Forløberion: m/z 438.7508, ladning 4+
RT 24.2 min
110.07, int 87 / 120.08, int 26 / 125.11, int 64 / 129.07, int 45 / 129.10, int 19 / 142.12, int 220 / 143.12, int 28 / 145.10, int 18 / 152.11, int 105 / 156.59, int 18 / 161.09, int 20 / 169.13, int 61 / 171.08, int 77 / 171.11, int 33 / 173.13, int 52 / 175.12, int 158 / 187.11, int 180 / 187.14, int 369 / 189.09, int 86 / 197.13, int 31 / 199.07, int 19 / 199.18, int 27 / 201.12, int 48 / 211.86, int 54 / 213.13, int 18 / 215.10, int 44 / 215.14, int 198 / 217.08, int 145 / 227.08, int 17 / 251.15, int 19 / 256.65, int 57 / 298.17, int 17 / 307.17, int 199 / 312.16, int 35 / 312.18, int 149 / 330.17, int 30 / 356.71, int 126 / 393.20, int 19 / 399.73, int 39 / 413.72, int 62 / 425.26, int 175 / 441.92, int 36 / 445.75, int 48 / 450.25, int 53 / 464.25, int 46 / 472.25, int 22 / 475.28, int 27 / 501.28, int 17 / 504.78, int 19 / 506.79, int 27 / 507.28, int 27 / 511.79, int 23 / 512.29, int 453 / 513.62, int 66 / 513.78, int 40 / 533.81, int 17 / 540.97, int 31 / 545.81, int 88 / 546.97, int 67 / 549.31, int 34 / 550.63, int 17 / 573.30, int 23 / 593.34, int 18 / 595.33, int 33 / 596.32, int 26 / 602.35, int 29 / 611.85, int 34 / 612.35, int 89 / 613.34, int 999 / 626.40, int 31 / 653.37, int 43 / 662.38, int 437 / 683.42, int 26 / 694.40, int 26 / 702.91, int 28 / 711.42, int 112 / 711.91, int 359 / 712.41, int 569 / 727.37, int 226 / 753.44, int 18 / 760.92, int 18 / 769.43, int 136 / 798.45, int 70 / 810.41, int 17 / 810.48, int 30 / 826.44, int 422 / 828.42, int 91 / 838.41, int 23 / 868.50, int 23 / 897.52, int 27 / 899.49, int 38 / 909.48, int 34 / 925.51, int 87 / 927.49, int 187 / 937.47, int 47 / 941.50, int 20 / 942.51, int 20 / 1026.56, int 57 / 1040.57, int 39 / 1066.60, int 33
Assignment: LTN[Deamidated]VTRPTGVVTSLHR - 0.99
Mods: deamidation on N3
Formula: C75H130N24O24
Share of listed intensity explained: 65%
Bonds covered: 14 of 15
From protein: Teneurin-2 (TENM2, Q9NT68)
Taxon: Homo sapiens
Residues whose order the peaks leave open: P7-T8
Ion assignments: 175.12 [y1], 312.18 [y2], 156.59 [y2(2+)], 425.26 [y3], 213.13 [y3(2+)], 512.29 [y4], 256.65 [y4(2+)], 613.34 [y5], 307.17 [y5(2+)], 712.41 [y6], 356.71 [y6(2+)], 868.50 [y8], 1066.60 [y10], 533.81 [y10(2+)], 611.85 [y11(2+)], 662.38 [y12(2+)], 441.92 [y12(3+)], 711.91 [y13(2+)], 769.43 [y14(2+)], 546.97 [y15(3+)], 215.14 [b2], 330.17 [b3], 941.50 [b9], 1040.57 [b10], 595.33 [y5-18], 596.32 [y5-17], 298.17 [y5-18(2+)], 694.40 [y6-18], 653.37 [y12-18(2+)], 702.91 [y13-18(2+)], 760.92 [y14-17(2+)], 197.13 [b2-18], 312.16 [b3-18], 511.79 [b10-18(2+)], 187.14 [a2], 161.09 [internal-TS-28], 171.08 [internal-TS-18], 173.13 [internal-VT-28], 187.11 [internal-N[Deamidated]V-28], 189.09 [internal-TS], 199.07 [internal-TN[Deamidated]-18], 201.12 [internal-VT], 215.10 [internal-N[Deamidated]V], 217.08 [internal-TN[Deamidated]], 251.15 [internal-LH], 472.25 [internal-N[Deamidated]VTR], 110.07 [imm(H)], 942.51 [b9 M+1]

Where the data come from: Source species: Homo sapiens. The sample: strain: U2OS; material: cells; method: Q Exactive HF; fraction: F6. The proteins were cleaved with trypsin. Fragmentation by HCD.